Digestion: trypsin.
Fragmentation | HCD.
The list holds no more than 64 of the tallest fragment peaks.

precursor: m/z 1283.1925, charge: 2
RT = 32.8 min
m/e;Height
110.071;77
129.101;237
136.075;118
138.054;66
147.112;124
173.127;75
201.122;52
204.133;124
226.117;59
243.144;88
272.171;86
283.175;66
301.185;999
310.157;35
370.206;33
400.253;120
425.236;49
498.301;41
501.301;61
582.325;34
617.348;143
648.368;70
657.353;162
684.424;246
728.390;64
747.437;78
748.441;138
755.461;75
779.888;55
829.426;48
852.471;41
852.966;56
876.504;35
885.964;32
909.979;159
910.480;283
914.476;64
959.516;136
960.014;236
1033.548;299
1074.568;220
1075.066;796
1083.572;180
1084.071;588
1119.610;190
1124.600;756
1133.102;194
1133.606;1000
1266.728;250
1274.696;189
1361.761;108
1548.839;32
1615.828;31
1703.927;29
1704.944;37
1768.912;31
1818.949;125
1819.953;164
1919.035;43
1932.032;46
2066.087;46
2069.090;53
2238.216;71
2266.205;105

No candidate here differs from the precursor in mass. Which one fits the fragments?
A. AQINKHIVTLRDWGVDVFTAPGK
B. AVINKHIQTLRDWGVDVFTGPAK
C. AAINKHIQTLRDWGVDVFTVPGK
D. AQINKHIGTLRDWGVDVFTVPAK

Answer: C

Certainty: 99%
Interpreted peaks:
y3 301.185
b19-NH3++ 1075.066
b20-NH3++ 1124.600
b16++ 13C 910.480
y1-H2O 129.101
b17++ 13C 960.014
b19-H2O++ 1074.568
b20++ 1133.102
b19++ 1083.572
b16 13C 1819.953
b16++ 909.979
b6-H2O 617.348
b7 748.441
b17++ 959.516
b16 1818.949
y1 147.112
y2 204.133
y4 400.253
b12 1361.761
internal NK 243.144
y7 747.437
imm. H 110.071
internal TV-CO 173.127
y6 648.368
y3-H2O 283.175
y5 501.301
b15++ 13C 852.966
internal TV 201.122
b5 498.301
b15++ 852.471
b15 13C 1704.944
b8 876.504
b4 370.206
b15 1703.927